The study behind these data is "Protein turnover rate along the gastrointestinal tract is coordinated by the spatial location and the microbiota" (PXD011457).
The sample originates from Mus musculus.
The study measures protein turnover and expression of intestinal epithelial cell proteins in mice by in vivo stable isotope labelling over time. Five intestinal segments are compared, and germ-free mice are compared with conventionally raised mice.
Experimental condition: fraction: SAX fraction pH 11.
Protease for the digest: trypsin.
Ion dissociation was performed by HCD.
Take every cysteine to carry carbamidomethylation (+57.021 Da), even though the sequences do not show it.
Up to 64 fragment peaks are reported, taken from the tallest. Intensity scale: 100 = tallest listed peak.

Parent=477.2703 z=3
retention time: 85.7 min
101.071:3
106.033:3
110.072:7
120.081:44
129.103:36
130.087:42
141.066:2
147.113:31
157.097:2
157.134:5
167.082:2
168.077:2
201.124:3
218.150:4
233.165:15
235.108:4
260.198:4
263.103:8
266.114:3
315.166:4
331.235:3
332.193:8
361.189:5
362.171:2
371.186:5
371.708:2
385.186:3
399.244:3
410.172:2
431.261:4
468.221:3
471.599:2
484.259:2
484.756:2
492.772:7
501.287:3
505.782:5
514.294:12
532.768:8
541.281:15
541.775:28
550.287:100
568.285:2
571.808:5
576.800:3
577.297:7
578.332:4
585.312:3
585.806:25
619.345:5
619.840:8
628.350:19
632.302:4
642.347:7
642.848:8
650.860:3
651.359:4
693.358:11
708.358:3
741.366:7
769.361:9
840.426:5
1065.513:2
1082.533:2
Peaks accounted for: [(147.113, "y1 +K"), (260.198, "y2 +L"), (331.235, "y3 +A"), (371.708, "b6^2"), (492.772, "b8^2 +LE"), (550.287, "b9^2 +D"), (585.806, "b10^2 +A"), (642.347, "b11^2 +L"), (129.103, "y1-H2O"), (130.087, "y1-NH3"), (168.077, "b2-H2O"), (266.114, "b3-NH3"), (484.259, "b8-NH3^2"), (1082.533, "b9-NH3"), (541.281, "b9-H2O^2"), (541.775, "b9-NH3^2"), (576.800, "b10-H2O^2"), (577.297, "b10-NH3^2"), (101.071, "a1"), (471.599, "precursor-NH3^3"), (120.081, "Imm-F"), (484.756, "b8-NH3^2 isotope"), (642.848, "b11^2 isotope")]
Proposed sequence: QGPFRRLEDALK
How sure: confident
Lower-ranked matches: none found
PTMs: none
Mass error: +3.7 ppm
Matched intensity: 64%
Cleavages seen: 5 of 11
Source protein: Transmembrane protein 214 (Tmem214, Q8BM55)
Location: 105-116
Species: Mus musculus